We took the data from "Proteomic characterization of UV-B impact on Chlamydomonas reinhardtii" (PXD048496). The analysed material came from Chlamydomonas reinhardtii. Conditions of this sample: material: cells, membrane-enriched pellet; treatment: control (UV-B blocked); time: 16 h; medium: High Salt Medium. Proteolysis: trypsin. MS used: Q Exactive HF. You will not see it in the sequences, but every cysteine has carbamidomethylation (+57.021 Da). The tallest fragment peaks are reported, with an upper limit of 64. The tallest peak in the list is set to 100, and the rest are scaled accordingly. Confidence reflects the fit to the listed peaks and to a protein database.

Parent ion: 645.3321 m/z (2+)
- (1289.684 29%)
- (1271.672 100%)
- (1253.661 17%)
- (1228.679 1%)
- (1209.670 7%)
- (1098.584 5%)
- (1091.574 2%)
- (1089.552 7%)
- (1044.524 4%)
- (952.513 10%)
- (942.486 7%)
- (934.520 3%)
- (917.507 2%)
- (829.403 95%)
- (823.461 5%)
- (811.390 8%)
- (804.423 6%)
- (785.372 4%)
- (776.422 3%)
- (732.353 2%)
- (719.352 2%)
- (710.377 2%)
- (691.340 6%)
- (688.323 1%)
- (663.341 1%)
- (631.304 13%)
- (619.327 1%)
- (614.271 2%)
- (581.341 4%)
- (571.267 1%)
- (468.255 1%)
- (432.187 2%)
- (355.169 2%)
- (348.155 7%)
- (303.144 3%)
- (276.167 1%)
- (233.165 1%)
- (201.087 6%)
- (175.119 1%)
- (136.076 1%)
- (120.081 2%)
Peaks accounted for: no ion series assigned
Call: no reliable match
Observed mass: 1288.650 Da